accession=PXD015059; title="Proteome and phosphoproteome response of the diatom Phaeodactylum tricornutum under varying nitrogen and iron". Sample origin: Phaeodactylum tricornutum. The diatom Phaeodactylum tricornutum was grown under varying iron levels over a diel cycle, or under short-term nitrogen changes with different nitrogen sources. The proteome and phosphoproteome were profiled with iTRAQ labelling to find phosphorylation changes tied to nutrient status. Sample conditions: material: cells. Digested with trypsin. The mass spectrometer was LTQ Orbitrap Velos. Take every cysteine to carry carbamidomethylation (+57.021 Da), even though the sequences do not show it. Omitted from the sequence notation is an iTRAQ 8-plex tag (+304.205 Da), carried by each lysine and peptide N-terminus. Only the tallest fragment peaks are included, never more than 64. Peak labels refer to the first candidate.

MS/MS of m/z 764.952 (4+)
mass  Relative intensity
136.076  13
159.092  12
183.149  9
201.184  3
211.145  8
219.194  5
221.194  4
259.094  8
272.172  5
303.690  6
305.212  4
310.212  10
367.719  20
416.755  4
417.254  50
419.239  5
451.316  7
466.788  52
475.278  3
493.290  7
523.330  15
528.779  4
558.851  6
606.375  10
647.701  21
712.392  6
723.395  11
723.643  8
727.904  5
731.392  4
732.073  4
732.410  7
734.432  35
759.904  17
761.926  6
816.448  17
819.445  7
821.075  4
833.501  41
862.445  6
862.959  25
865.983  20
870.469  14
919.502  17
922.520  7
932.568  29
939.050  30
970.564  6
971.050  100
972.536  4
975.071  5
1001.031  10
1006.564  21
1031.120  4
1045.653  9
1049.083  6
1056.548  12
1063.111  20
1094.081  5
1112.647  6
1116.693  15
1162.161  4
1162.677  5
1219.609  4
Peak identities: 971.050 y14²⁺; 833.501 b5; 734.432 b4; 939.050 y14-CH4SO²⁺; 932.568 b6; 1006.564 y15²⁺; 647.701 y14³⁺; 1063.111 y16²⁺; 865.983 y12²⁺; 759.904 y10²⁺; 816.448 y11²⁺; 1116.693 b8; 310.212 PIV internal; 606.375 b3; 1045.653 b7; 183.149 PI-CO internal; 211.145 PI internal; 922.520 y13²⁺; 493.290 b2; 1112.647 y6; 419.239 y3; 272.172 y2; 727.904 y10-CH4SO²⁺; 305.212 intact tag; 731.392 y9²⁺; 475.278 b2-H2O
Top candidate: STIQVVLAPIVIGM(ox)TTNKFFPR (high, 99%)
Theoretical neutral mass: 3055.7718 Da
Explained intensity: 54%
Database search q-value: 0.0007
Protein's organism: Phaeodactylum tricornutum